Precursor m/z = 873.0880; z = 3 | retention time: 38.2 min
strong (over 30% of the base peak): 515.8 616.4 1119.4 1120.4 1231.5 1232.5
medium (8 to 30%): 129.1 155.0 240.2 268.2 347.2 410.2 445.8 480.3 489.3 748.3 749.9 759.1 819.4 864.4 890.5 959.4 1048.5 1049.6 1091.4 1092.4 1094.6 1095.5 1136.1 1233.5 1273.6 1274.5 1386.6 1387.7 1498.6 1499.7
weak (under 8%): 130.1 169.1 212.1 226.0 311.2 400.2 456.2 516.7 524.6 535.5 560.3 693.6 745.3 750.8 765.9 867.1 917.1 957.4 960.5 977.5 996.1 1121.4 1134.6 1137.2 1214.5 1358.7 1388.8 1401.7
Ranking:
- RIADYEAASAAPGIPAEQTRDSPSGS - confident, 99%
Modifications: none; Calculated monoisotopic mass: 2616.2416 Da; Share of listed intensity explained: 73%; Stretches of unproven order: R1-D4, Y5-E6, A16-T19, R20-S22, P23-S26
Interpreted peaks: {"y4": 347.2, "y11": 1134.6, "y12": 1231.5, "y12^2": 616.4, "y14": 1401.7, "y15": 1498.6, "y15^2": 749.9, "y18^2": 864.4, "b4": 456.2, "b6": 748.3, "b7": 819.4, "b7^2": 410.2, "b8": 890.5, "b8^2": 445.8, "b9": 977.5, "b9^2": 489.3, "b10": 1048.5, "b11": 1119.4, "b11^2": 560.3, "b13": 1273.6, "b14": 1386.6, "b19^2": 957.4, "b22^2": 1136.1, "y12-NH3": 1214.5, "b9-H2O": 959.4, "b10-H2O^2": 515.8, "a1": 129.1, "a11": 1091.4, "parent-H2O^3": 867.1, "b10+i": 1049.6, "b11+i": 1120.4, "y12+i": 1232.5, "b13+i": 1274.5, "b14+i": 1387.7, "y15+i": 1499.7}

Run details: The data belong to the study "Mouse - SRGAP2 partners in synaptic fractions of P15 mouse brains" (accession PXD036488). The sample was sourced from Mus musculus. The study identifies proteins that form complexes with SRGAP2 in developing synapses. Sample conditions: strain: Swiss; material: brain synaptic membrane fraction; time: postnatal day 15; extract: co-immunoprecipitation, on-bead tryptic digest. Digest: trypsin. The measurements used Orbitrap Fusion as the mass spectrometer and HCD for fragmentation. Expect fragment mass errors of up to 0.5 m/z.